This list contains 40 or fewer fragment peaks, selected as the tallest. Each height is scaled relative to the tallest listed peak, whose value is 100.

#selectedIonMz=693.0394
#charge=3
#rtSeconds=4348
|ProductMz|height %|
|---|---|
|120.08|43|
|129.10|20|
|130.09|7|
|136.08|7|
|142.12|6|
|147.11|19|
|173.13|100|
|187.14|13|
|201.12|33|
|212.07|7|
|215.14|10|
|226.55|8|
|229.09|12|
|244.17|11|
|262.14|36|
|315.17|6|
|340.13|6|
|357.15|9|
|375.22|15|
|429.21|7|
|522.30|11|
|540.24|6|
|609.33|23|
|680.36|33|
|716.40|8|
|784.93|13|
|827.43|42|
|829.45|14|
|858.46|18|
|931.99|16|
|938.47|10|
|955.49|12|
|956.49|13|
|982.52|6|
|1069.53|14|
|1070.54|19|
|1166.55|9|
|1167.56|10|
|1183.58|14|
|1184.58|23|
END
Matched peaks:
120.08: Imm-F
129.10: y_1-H2O+
130.09: y_1-NH3+
147.11: y_1+
187.14: a_2+
215.14: b_2+
244.17: y_2+
716.40: y_7+
784.93: y_15++
858.46: y_16++
931.99: y_17++
982.52: y_18++
Plausible peptides:
1. LTFFSERPGNVLTAVNSPK	good
Elemental formula: C94H149N25O28; Monoisotopic mass: 2076.1004 Da; Precursor error: -1.9 ppm; Intensity explained: 27%; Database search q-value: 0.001; Taxon: Fervidobacterium pennivorans

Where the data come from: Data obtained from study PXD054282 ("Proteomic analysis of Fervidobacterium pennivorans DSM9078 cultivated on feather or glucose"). The sample was sourced from Fervidobacterium pennivorans DSM 9078. The digest was prepared with trypsin. The peptides were measured on Orbitrap Exploris 480.